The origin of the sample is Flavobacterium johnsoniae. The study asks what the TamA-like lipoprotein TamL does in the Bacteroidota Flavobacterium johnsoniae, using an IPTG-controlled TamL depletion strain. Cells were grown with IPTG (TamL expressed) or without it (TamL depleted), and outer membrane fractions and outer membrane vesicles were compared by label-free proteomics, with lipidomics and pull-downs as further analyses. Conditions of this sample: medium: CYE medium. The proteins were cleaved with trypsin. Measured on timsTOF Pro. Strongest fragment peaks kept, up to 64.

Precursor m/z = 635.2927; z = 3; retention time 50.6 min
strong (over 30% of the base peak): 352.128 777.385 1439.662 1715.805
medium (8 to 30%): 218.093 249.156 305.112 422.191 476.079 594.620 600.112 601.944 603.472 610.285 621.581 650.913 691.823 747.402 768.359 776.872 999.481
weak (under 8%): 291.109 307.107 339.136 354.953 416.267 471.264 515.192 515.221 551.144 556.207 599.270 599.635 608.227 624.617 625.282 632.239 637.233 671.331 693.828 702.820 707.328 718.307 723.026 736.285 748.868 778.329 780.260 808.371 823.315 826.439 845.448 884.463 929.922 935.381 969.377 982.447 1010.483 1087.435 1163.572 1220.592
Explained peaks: 1439.662 (y12), 1715.805 (y14), 352.128 (b3), 776.872 (y13(2+)), 610.285 (y10(2+)), 999.481 (y8), 747.402 (y6), 691.823 (y11(2+)), 768.359 (y13-NH3(2+)), 416.267 (y3), 884.463 (y7), 982.447 (y8-NH3)
Ranking:
  GMYIGYGYDHETTQLR (99%)
Formula: C84H122N22O27S
Error: -0.4 ppm
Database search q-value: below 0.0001
Precursor neutral mass: 1902.856 Da